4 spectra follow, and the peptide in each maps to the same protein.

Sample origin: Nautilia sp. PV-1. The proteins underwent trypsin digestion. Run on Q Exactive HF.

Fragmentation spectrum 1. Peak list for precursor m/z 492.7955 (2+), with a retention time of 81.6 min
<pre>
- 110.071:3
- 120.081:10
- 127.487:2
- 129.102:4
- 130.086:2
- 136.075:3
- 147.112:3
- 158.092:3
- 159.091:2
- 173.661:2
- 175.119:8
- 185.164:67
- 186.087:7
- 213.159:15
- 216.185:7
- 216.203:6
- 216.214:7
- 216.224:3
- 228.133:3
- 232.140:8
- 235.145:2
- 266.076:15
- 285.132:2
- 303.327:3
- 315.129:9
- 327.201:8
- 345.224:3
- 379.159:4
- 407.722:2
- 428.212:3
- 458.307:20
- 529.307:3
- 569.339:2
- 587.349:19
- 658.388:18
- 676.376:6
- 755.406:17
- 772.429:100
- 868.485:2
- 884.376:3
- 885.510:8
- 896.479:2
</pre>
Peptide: VINAEILGR
ID confidence: 0.99
Other possibilities: none
Fragment ions: 175.119 = y_1, 232.140 = y_2, 345.224 = y_3, 458.307 = y_4, 587.349 = y_5, 658.388 = y_6, 772.429 = y_7, 885.510 = y_8, 213.159 = b_2, 327.201 = b_3, 158.092 = y_1-NH3, 569.339 = y_5-H2O, 755.406 = y_7-NH3, 868.485 = y_8-NH3, 185.164 = a_2, 186.087 = int NA, 228.133 = int IN, 315.129 = int NAE, 428.212 = int INAE

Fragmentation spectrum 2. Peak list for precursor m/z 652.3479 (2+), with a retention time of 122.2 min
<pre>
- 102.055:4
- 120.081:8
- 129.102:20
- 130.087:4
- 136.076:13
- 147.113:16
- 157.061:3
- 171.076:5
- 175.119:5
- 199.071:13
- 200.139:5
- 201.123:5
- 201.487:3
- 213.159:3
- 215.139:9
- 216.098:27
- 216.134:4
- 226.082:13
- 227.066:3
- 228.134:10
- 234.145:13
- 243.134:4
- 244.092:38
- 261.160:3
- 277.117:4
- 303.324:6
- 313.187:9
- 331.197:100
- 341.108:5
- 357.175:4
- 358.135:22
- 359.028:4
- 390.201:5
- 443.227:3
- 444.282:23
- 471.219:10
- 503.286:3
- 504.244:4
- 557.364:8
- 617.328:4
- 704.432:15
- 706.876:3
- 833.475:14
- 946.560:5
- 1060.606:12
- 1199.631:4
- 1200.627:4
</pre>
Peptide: NENLEFILPSK
ID confidence: 0.99
Other possibilities: none
Fragment ions: 147.113 = y_1, 234.145 = y_2, 331.197 = y_3, 444.282 = y_4, 557.364 = y_5, 704.432 = y_6, 833.475 = y_7, 946.560 = y_8, 1060.606 = y_9, 244.092 = b_2, 358.135 = b_3, 471.219 = b_4, 129.102 = y_1-H2O, 130.087 = y_1-NH3, 216.134 = y_2-H2O, 313.187 = y_3-H2O, 226.082 = b_2-H2O, 227.066 = b_2-NH3, 341.108 = b_3-NH3, 216.098 = a_2, 443.227 = a_4, 200.139 = int NL-CO, 215.139 = int LE-CO, 228.134 = int NL, 243.134 = int LE, 261.160 = int FI, 277.117 = int EF, 357.175 = int ENL, 390.201 = int LEF, 503.286 = int LEFI, 504.244 = int NLEF, 102.055 = E immonium, 120.081 = F immonium

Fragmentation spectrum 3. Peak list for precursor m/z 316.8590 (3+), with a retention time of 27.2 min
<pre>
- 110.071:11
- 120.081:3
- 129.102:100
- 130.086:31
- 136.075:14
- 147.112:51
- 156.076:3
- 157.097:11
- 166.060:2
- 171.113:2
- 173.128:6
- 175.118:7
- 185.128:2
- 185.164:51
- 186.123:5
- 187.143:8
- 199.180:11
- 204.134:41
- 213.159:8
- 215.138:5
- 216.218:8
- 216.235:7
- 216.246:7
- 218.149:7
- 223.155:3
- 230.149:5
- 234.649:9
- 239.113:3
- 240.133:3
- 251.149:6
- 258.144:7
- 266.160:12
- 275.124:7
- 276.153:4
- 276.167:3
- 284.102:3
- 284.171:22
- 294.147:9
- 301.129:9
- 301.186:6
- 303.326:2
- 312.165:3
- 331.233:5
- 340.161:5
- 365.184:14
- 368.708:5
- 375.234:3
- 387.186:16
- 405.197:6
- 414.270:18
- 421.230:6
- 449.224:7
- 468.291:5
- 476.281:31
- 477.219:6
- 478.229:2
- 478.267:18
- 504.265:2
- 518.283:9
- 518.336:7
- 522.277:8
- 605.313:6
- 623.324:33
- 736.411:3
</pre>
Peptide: IVITTHHK
ID confidence: 0.99
Other possibilities: none
Fragment ions: 147.112 = y_1, 284.171 = y_2, 421.230 = y_3, 522.277 = y_4, 623.324 = y_5, 312.165 = y_5++, 736.411 = y_6, 368.708 = y_6++, 213.159 = b_2, 129.102 = y_1-H2O, 130.086 = y_1-NH3, 266.160 = y_2-H2O, 504.265 = y_4-H2O, 605.313 = y_5-H2O, 185.164 = a_2, 340.161 = int TTH, 477.219 = int TTHH, 110.071 = H immonium

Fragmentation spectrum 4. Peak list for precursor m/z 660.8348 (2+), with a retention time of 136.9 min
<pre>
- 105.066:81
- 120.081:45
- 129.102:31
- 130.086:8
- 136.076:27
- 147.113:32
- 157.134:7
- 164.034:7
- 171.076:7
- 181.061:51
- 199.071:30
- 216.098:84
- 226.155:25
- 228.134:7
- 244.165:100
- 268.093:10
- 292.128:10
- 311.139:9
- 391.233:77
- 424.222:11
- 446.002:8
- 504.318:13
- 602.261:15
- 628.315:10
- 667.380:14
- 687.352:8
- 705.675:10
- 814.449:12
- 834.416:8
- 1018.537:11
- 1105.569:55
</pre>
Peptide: SQSGFFYIFPK
ID confidence: 0.99
Other possibilities: none
Fragment ions: 147.113 = y_1, 244.165 = y_2, 391.233 = y_3, 504.318 = y_4, 667.380 = y_5, 814.449 = y_6, 1018.537 = y_8, 1105.569 = y_9, 216.098 = b_2, 129.102 = y_1-H2O, 130.086 = y_1-NH3, 226.155 = y_2-H2O, 199.071 = b_2-NH3, 292.128 = int SGF, 311.139 = int FY, 424.222 = int FYI, 120.081 = F immonium, 136.076 = Y immonium

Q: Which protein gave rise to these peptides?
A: Endonuclease MutS2 (mutS2, B9LA77, Nautilia profundicola).

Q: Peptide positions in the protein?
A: VINAEILGR (179-187), SQSGFFYIFPK (188-198), NENLEFILPSK (258-268), IVITTHHK (407-414).

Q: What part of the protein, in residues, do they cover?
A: 39 out of 721 residues (5%).